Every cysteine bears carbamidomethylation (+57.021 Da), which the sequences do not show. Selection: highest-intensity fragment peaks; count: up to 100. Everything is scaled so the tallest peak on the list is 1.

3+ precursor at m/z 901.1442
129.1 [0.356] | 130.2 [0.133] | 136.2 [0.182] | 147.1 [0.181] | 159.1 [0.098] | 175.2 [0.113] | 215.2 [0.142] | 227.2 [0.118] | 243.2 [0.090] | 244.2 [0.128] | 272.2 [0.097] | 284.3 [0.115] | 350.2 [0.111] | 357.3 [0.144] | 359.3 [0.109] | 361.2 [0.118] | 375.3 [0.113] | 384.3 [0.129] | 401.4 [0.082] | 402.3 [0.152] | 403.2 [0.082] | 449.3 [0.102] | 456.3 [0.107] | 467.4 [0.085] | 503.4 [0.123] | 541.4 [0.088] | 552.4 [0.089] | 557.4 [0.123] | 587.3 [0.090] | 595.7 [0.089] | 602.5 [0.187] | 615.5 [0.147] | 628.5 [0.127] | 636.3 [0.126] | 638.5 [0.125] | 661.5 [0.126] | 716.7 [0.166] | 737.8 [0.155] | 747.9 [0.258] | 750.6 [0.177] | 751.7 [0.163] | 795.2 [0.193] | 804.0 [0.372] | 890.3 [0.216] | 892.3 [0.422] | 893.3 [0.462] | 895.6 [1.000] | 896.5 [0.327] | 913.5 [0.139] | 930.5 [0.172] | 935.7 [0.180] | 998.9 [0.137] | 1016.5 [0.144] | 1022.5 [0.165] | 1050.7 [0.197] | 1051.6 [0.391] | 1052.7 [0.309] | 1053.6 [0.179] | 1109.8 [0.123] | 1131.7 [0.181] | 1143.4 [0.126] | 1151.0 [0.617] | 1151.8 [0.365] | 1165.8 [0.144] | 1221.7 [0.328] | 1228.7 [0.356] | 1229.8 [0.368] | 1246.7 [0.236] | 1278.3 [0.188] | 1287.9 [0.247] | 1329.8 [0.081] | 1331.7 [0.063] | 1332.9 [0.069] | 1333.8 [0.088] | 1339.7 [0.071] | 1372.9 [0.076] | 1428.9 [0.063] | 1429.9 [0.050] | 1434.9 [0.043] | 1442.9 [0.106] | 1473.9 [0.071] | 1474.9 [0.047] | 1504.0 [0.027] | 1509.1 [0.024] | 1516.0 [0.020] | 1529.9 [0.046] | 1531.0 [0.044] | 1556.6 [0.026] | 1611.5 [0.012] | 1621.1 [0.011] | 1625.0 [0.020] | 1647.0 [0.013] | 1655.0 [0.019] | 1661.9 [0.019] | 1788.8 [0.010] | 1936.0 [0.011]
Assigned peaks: 147.1: y1 +K | 361.2: y3 +TI | 890.3: y8 | 1131.7: y10 +IK | 1228.7: y11 +P | 1329.8: y12 +T | 1428.9: y13 +V | 1529.9: y14 +T | 935.7: y17++ +NLL | 1151.0: y20++ +PFW | 1229.8: y22++ +GT | 244.2: b2 +KD | 402.3: b4 +GT | 1372.9: b12 | 1473.9: b13 +T | 737.8: b13++ | 1221.7: b22++ | 129.1: y1-H2O | 243.2: y2-NH3 | 1625.0: y15-H2O | 227.2: b2-NH3 | 284.3: b3-NH3 | 384.3: b4-H2O | 1278.3: b23++ or y23-H2O++ | 895.6: precursor-H2O+++ | 159.1: imm W | 1429.9: y13 isotope | 1474.9: b13 isotope | 1531.0: y14 isotope
Peptide matches:
- KDGTPFWNLLTVTPIKDDQGNTIK (0.99)
Chemical formula: C122H193N31O38
Theoretical neutral mass: 2700.4123 Da
Backbone bonds with an ion: 12 of 23
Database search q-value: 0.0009

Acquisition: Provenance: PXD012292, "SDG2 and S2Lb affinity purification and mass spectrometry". Taxon: Arabidopsis thaliana. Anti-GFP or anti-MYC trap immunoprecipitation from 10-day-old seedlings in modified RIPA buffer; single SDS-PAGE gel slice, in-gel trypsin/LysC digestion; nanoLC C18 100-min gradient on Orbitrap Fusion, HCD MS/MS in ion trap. The digestion used trypsin. Run on Orbitrap Fusion. Low-resolution MS/MS; allow 0.5 m/z on fragment masses.